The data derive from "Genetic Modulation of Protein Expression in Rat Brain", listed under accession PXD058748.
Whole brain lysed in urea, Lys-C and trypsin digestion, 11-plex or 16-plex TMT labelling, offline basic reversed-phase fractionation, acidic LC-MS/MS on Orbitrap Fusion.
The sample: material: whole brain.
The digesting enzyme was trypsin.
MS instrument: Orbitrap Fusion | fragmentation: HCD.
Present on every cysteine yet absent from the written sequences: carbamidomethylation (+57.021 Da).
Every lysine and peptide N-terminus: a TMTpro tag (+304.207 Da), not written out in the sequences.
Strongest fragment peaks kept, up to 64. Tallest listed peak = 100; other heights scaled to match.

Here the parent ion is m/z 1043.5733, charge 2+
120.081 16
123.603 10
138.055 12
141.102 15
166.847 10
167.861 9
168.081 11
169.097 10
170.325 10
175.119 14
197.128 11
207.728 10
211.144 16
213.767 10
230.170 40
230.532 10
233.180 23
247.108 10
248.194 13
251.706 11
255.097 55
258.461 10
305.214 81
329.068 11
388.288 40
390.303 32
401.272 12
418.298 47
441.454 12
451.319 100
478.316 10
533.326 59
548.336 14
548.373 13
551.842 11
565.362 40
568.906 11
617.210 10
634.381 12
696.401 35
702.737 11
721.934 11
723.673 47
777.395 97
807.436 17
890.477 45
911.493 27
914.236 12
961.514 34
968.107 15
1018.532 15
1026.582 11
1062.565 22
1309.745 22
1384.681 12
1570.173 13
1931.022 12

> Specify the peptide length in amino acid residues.
It contains 13 residues.

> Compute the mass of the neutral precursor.
Take the m/z, subtract 1.00728, multiply what remains by 2, and you get 2085.132 Da.

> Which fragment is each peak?
y1 (451.319) | y2 (565.362) | y3 (696.401) | y5 (911.493) | y9 (1309.745) | b1 (418.298) | b2 (533.326) | b4 (777.395) | b5 (890.477) | b6 (961.514) | b7 (1062.565) | y2-17 (548.336) | y4-17 (807.436) | a1 (390.303) | intact tag (305.214)

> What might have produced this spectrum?
LDEDLATLSQMNK
How sure: high

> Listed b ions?
b1, b2, b4, b5, b6 and b7.

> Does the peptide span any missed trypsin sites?
No.

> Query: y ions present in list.
y1, y2, y3, y5 and y9.

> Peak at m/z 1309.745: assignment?
The signal at m/z 1309.745 corresponds to y9, namely the last 9 residues (LATLSQMNK), charge 1+.